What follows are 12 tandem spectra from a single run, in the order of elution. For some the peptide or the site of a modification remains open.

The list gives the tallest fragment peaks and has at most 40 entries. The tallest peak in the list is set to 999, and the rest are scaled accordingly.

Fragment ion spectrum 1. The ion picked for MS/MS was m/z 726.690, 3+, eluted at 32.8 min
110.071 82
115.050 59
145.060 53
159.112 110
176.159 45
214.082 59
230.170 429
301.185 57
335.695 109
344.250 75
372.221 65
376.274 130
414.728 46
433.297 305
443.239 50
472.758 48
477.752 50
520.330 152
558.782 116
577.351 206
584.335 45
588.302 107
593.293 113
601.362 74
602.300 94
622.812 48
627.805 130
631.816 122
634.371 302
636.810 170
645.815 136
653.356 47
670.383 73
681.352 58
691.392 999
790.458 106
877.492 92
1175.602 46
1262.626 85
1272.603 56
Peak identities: 376.274: y1+, 433.297: y2+, 520.330: y3+, 577.351: y4+, 634.371: y5+, 691.392: y6+, 790.458: y7+, 877.492: y8+, 601.362: b3+, 301.185: b3++, 584.335: b3-NH3+, 670.383: b4-H3PO4+, 335.695: b4-H3PO4++, 414.728: b6-H3PO4++, 443.239: b7-H3PO4++, 558.782: b10-H3PO4++, 602.300: b11-H3PO4++, 645.815: b12-H3PO4++, 115.050: internal-GG, 145.060: internal-GS, 230.170: intact tag
Peptide: (+229.16)-RTNS(+79.97)TGGSSGSSVGGGSGK(+229.16)
Match confidence: probable

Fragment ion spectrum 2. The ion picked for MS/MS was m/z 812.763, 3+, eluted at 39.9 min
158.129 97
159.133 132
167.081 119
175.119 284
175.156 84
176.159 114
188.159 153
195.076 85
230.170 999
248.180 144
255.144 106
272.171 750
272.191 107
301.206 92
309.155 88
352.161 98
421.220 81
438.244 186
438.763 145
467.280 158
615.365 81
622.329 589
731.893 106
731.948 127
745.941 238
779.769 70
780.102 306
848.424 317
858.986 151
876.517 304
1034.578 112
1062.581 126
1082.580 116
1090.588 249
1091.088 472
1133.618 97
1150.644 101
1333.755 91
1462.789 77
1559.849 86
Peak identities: 175.119: y1+, 272.171: y2+, 876.517: b4+, 438.763: b4++, 1062.581: b6+, 1133.618: b7+, 745.941: b8++, 858.986: b10++, 255.144: y2-NH3+, 438.244: y4-H3PO4+, 622.329: y6-H3PO4+, 848.424: y8-H3PO4+, 1462.789: y12-H3PO4+, 731.893: y12-H3PO4++, 780.102: p-H3PO4+++, 615.365: internal-GEAK(+229.16), 230.170: intact tag
Peptide: (+229.16)-SK(+229.16)SDGEAK(+229.16)PEPSPS(+79.97)PR
Match confidence: probable

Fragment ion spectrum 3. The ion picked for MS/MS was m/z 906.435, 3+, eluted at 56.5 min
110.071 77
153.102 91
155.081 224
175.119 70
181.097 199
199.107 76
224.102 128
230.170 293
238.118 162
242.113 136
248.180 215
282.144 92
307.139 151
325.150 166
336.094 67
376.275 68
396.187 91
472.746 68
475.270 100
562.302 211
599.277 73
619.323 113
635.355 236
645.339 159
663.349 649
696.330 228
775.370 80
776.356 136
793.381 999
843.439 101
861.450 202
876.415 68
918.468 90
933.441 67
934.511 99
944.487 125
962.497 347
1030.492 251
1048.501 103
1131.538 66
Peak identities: 175.119: y1+, 599.277: y5+, 696.330: y6+, 793.381: y7+, 475.270: b3+, 562.302: b4+, 663.349: b5+, 861.450: b7+, 962.497: b8+, 775.370: y7-H2O+, 776.356: y7-NH3+, 876.415: y8-H3PO4+, 933.441: y9-H3PO4+, 1030.492: y10-H3PO4+, 1131.538: y11-H3PO4+, 645.339: b5-H2O+, 843.439: b7-H2O+, 944.487: b8-H2O+, 635.355: a5+, 155.081: internal-PG, 181.097: internal-TP-H2O, 199.107: internal-TP, 224.102: internal-PGS-H2O, 242.113: internal-PGS, 282.144: internal-PPS, 336.094: internal-PGT(+79.97), 230.170: intact tag
Peptide: (+229.16)-SGTSTPTTPGSTAITPGT(+79.97)PPSYSSR
Match confidence: probable
Lower-ranked matches: (+229.16)-SGTSTPTTPGSTAIT(+79.97)PGTPPSYSSR (outside chance)
Too few site-determining ions to place the modification firmly.

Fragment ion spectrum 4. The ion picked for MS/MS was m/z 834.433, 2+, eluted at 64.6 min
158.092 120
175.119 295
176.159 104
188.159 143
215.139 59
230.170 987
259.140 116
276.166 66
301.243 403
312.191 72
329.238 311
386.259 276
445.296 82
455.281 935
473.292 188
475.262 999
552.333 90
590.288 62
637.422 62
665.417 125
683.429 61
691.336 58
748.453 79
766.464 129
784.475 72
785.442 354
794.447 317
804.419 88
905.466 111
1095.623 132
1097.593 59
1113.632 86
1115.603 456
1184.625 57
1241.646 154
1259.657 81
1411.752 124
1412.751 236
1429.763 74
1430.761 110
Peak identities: 175.119: y1+, 276.166: y2+, 475.262: y4+, 590.288: y5+, 691.336: y6+, 804.419: y7+, 905.466: y8+, 1115.603: y10+, 329.238: b1+, 386.259: b2+, 158.092: y1-NH3+, 259.140: y2-NH3+, 1097.593: y10-H2O+, 1184.625: y11-H3PO4+, 1241.646: y12-H3PO4+, 455.281: b3-H3PO4+, 552.333: b4-H3PO4+, 665.417: b5-H3PO4+, 766.464: b6-H3PO4+, 1095.623: b9-H3PO4+, 301.243: a1+, 785.442: p-H3PO4++, 215.139: internal-LT, 312.191: internal-PLT, 230.170: intact tag
Peptide: (+229.16)-VGS(+79.97)PLTLTDAQTR
Match confidence: secure

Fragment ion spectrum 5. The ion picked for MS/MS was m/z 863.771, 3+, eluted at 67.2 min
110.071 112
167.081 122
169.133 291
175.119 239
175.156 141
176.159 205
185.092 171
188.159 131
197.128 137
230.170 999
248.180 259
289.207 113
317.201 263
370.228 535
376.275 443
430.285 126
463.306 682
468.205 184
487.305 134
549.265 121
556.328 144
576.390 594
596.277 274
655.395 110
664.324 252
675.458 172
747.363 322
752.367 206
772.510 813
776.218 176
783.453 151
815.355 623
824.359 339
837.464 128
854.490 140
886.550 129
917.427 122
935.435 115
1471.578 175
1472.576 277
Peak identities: 376.275: y1+, 463.306: y2+, 576.390: y3+, 675.458: y4+, 772.510: y5+, 886.550: y6+, 468.205: b2+, 664.324: b4+, 370.228: b2-H3PO4+, 747.363: b5-H2O+, 935.435: b7-H3PO4+, 230.170: intact tag
Peptide: (+229.16)-AS(+79.97)PVTTS(+79.97)PTAATTQNPVLSK(+229.16)
Match confidence: uncertain
Lower-ranked matches: (+229.16)-AS(+79.97)PVT(+79.97)TSPTAATTQNPVLSK(+229.16) (outside chance); (+229.16)-AS(+79.97)PVTT(+79.97)SPTAATTQNPVLSK(+229.16) (outside chance)
Too few site-determining ions to place the modification firmly.

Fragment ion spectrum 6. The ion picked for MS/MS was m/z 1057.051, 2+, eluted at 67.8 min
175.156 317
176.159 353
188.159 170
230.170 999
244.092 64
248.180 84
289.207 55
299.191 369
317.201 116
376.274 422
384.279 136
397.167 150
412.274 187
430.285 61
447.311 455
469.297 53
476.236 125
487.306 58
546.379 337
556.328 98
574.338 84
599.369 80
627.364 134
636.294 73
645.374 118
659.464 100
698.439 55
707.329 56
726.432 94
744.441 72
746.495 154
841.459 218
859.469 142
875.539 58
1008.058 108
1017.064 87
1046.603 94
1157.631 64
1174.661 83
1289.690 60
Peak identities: 376.274: y1+, 447.311: y2+, 546.379: y3+, 659.464: y4+, 746.495: y5+, 875.539: y6+, 1046.603: y8+, 1174.661: y9+, 1289.690: y10+, 397.167: b1+, 430.285: y2-NH3+, 1157.631: y9-NH3+, 412.274: b2-H3PO4+, 469.297: b3-H3PO4+, 556.328: b4-H3PO4+, 636.294: b4-H2O+, 627.364: b5-H3PO4+, 707.329: b5-H2O+, 726.432: b6-H3PO4+, 841.459: b7-H3PO4+, 1008.058: p-H3PO4++, 244.092: internal-DQ, 230.170: intact tag
Peptide: (+229.16)-S(+79.97)IGSAVDQGNESIVAK(+229.16)
Match confidence: secure

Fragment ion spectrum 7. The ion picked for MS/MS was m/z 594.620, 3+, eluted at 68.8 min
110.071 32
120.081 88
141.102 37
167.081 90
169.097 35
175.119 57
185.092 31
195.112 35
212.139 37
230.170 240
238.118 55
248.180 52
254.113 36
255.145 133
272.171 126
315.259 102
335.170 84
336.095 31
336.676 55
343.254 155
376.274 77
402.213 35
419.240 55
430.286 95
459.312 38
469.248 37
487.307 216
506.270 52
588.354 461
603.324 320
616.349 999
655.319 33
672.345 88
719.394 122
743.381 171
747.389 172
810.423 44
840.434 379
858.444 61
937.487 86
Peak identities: 175.119: y1+, 272.171: y2+, 419.240: y3+, 506.270: y4+, 603.324: y5+, 343.254: b1+, 430.286: b2+, 487.307: b3+, 616.349: b4+, 747.389: b5+, 255.145: y2-NH3+, 402.213: y3-NH3+, 672.345: y6-H3PO4+, 336.676: y6-H3PO4++, 743.381: y7-H3PO4+, 840.434: y8-H3PO4+, 937.487: y9-H3PO4+, 469.248: y9-H3PO4++, 315.259: a1+, 459.312: a3+, 588.354: a4+, 719.394: a5+, 141.102: internal-PA-CO, 167.081: internal-PS-H2O, 169.097: internal-PA, 185.092: internal-PS, 195.112: internal-PP, 336.095: internal-PAS(+79.97), 120.081: F immonium, 230.170: intact tag
Peptide: (+229.16)-LSGEMPPAS(+79.97)PSFPR
Match confidence: secure

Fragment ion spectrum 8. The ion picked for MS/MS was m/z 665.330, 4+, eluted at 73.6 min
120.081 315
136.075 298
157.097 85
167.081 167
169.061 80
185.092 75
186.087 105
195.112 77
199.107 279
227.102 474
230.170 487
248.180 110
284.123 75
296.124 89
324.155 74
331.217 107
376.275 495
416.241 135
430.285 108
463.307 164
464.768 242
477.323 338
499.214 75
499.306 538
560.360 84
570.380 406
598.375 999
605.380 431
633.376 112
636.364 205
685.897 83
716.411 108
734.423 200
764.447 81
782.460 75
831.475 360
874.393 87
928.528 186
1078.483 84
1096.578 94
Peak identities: 376.275: y1+, 477.323: y2+, 605.380: y4+, 734.423: y5+, 831.475: y6+, 416.241: y6++, 928.528: y7+, 464.768: y7++, 331.217: b1+, 430.285: b2+, 716.411: y5-H2O+, 499.306: b3-H3PO4+, 598.375: b4-H3PO4+, 782.460: b6-H3PO4+, 1096.578: b9-H3PO4+, 157.097: internal-PS-CO, 167.081: internal-PS-H2O, 185.092: internal-PS, 186.087: internal-GQ, 195.112: internal-PP, 199.107: internal-PE-CO, 227.102: internal-PE, 284.123: internal-PEG, 324.155: internal-PPE, 499.214: internal-PSEGQ, 120.081: F immonium, 136.075: Y immonium, 230.170: intact tag
Peptide: (+229.16)-TVS(+79.97)VPSEGQFPEYPPEGATK(+229.16)
Match confidence: secure

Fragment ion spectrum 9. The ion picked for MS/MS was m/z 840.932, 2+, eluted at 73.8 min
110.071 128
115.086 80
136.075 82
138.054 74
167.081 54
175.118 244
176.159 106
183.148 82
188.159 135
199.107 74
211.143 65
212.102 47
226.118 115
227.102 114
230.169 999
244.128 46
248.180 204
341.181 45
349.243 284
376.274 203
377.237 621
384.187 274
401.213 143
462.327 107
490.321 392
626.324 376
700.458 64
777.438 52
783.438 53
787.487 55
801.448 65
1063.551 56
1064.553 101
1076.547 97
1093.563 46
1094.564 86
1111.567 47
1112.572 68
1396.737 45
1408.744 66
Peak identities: 175.118: y1+, 401.213: y3+, 626.324: y5+, 377.237: b1+, 490.321: b2+, 700.458: b4+, 787.487: b5+, 384.187: y3-NH3+, 1093.563: y10-H3PO4+, 349.243: a1+, 462.327: a2+, 183.148: internal-LP-CO, 199.107: internal-PE-CO, 211.143: internal-LP, 226.118: internal-PQ, 227.102: internal-PE, 230.169: intact tag
Peptide: (+229.16)-FLPISST(+79.97)PQPER
Match confidence: favoured
Lower-ranked matches: (+229.16)-FLPISS(+79.97)TPQPER (outside chance)
Too few site-determining ions to place the modification firmly.

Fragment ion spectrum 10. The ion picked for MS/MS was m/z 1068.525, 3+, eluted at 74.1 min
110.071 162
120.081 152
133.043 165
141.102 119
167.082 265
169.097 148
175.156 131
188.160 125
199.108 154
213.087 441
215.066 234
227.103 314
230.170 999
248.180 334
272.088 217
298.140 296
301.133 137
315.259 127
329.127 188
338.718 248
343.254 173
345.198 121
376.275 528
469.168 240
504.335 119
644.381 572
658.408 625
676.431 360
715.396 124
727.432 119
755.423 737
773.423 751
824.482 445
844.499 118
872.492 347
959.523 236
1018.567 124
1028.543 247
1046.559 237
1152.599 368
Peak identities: 376.275: y1+, 504.335: y2+, 658.408: y4+, 343.254: b1+, 644.381: b4+, 773.423: b5+, 872.492: b6+, 959.523: b7+, 1046.559: b8+, 727.432: y5-H3PO4+, 824.482: y6-H3PO4+, 1152.599: y9-H3PO4+, 1028.543: b8-H2O+, 315.259: a1+, 844.499: a6+, 1018.567: a8+, 141.102: internal-AP-CO, 169.097: internal-AP, 199.108: internal-TP, 213.087: internal-PD, 227.103: internal-PE, 298.140: internal-PEA, 329.127: internal-PAC(+57.02), 133.043: C(cam) immonium, 230.170: intact tag
Peptide: (+229.16)-LSVDEVSSPSTPEAPDIPAC(+57.02)PS(+79.97)PGQK(+229.16)
Match confidence: probable

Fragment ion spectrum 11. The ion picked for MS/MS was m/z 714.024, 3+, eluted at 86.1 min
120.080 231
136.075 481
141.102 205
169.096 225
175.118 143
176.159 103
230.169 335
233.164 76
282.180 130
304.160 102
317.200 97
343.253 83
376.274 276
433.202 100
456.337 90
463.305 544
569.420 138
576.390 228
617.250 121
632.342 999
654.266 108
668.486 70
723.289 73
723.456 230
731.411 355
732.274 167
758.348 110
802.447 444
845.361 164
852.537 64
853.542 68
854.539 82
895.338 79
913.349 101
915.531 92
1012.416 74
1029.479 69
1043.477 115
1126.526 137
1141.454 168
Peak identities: 376.274: y1+, 463.305: y2+, 576.390: y3+, 723.456: y4+, 654.266: b3+, 913.349: b6+, 1012.416: b7+, 1141.454: b8+, 723.289: b4-H2O+, 758.348: b5-H3PO4+, 895.338: b6-H2O+, 1043.477: b8-H3PO4+, 120.080: F immonium, 136.075: Y immonium, 230.169: intact tag
Peptide: (+229.16)-S(+79.97)QESDGVEYIFISK(+229.16)
Match confidence: uncertain
Lower-ranked matches: (+229.16)-SQES(+79.97)DGVEYIFISK(+229.16) (uncertain)
Too few site-determining ions to place the modification firmly.

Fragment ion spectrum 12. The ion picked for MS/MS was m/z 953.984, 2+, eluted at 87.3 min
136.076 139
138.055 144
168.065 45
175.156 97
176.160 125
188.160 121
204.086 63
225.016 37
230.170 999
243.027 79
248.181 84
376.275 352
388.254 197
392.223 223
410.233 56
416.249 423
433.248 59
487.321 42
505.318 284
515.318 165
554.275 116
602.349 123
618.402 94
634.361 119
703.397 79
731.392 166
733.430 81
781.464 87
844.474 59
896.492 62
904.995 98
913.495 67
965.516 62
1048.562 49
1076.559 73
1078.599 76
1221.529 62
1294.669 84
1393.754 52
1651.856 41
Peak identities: 376.275: y1+, 505.318: y2+, 634.361: y3+, 733.430: y4+, 896.492: y5+, 416.249: b1+, 515.318: b2+, 602.349: b3+, 731.392: b4+, 844.474: b5+, 965.516: y6-H3PO4+, 1078.599: y7-H3PO4+, 1294.669: y9-H3PO4+, 913.495: b6-H3PO4+, 1076.559: b7-H3PO4+, 388.254: a1+, 487.321: a2+, 703.397: a4+, 904.995: p-H3PO4++, 136.076: Y immonium, 230.170: intact tag
Peptide: (+229.16)-WVSELS(+79.97)YVEEK(+229.16)
Match confidence: secure

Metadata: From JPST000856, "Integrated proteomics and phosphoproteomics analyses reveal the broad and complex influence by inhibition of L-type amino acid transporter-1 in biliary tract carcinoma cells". Sample: Homo sapiens. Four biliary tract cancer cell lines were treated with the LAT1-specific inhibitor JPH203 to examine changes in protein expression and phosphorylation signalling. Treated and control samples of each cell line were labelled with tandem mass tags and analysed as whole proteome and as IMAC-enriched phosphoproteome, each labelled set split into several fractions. Experimental condition: strain: KKU-213; material: biliary tract cancer cells; extract: IMAC phosphopeptide enrichment. The protease used was trypsin. Mass spectrometer used: Q Exactive.